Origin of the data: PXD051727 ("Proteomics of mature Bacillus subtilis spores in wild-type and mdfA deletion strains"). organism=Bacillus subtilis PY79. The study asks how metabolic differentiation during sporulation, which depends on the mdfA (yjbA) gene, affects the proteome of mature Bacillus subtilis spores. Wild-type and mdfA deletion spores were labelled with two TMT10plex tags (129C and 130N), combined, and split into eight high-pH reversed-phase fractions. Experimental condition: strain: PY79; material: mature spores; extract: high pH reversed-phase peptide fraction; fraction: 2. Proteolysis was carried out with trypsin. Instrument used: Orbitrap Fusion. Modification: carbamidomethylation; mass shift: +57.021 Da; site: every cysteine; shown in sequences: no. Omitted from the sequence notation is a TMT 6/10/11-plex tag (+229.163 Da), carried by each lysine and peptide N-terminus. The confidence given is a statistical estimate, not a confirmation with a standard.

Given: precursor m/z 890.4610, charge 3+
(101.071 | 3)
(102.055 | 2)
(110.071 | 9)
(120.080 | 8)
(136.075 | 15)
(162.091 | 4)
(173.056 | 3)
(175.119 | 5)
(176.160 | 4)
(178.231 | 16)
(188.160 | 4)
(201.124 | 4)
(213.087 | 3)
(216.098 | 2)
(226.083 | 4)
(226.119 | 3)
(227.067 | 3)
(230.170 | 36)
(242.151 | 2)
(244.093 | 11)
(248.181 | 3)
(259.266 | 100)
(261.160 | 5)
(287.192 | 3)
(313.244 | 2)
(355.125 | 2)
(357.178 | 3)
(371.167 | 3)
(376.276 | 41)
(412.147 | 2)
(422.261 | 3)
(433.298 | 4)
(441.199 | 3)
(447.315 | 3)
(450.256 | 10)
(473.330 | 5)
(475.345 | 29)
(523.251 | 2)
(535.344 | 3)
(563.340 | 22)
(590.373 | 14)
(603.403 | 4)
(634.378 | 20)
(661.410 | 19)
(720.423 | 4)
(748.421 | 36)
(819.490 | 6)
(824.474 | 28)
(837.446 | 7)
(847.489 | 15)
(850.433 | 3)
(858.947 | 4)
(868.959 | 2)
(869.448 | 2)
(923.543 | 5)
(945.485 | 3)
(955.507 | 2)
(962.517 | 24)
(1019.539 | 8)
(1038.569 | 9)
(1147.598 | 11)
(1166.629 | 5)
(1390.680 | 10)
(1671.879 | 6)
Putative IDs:
- GYLANVN[Deamidated]GQQDIQDVYADVK - confident
Modifications: deamidation on N7; Elemental formula: C112[13C]8H187N27[15N]2O39; Precursor mass error: -5.2 ppm; Bond coverage: 18 of 19; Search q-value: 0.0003; Protein: Adenylate kinase (adk, P16304); Residues: 190-209; Species: Bacillus subtilis; Measured neutral mass: 2668.361 Da
Fragment annotation:
ion	m/z
y1	376.276
y2	475.345
y3	590.373
y4	661.410
y5	824.474
y6	923.543
y7	1038.569
y8	1166.629
b1	287.192
b2	450.256
b3	563.340
b4	634.378
b5	748.421
b6	847.489
b7	962.517
b8	1019.539
b9	1147.598
b11	1390.680
b7-NH3	945.485
a2	422.261
a3	535.344
a5	720.423
a6	819.490
int N[Deamidated]G	173.056
int QD-CO	216.098
int IQ	242.151
int QD	244.093
int QDI	357.178
imm. Q	101.071
imm. Y	136.075
whole tag	230.170